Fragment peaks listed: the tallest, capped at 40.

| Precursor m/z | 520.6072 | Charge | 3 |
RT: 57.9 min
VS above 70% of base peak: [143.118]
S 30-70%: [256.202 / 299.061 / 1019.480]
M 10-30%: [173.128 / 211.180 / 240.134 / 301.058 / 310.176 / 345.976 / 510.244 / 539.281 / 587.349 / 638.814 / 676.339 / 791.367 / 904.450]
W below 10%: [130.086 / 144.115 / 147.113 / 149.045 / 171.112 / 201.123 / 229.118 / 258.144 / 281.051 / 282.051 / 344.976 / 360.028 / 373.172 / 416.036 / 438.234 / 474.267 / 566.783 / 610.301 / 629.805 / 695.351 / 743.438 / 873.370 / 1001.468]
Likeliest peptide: (+57.02)-LLGSIDIDHTQYK
Match probability: 0.90
Modifications: carbamidomethylation on the N-terminus; Error: +0.4 ppm; Precursor neutral mass: 1558.800 Da; Order not shown by the fragments: none
What each peak is: 147.113 [y1], 310.176 [y2], 438.234 [y3], 539.281 [y4], 676.339 [y5], 791.367 [y6], 904.450 [y7], 1019.480 [y8], 510.244 [y8^2], 566.783 [y9^2], 610.301 [y10^2], 638.814 [y11^2], 695.351 [y12^2], 171.112 [b1], 130.086 [y1-NH3], 1001.468 [y8-H2O], 629.805 [y11-H2O^2], 143.118 [a1], 256.202 [a2], 173.128 [int. SI-CO], 201.123 [int. SI], 229.118 [int. ID], 240.134 [int. LGS-H2O], 258.144 [int. LGS], 373.172 [int. GSID]

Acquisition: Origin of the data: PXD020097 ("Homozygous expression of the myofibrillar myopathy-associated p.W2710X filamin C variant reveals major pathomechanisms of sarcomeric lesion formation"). The analysed material came from Mus musculus. Proteins were proteolysed with trypsin. Acquisition was done on Q Exactive.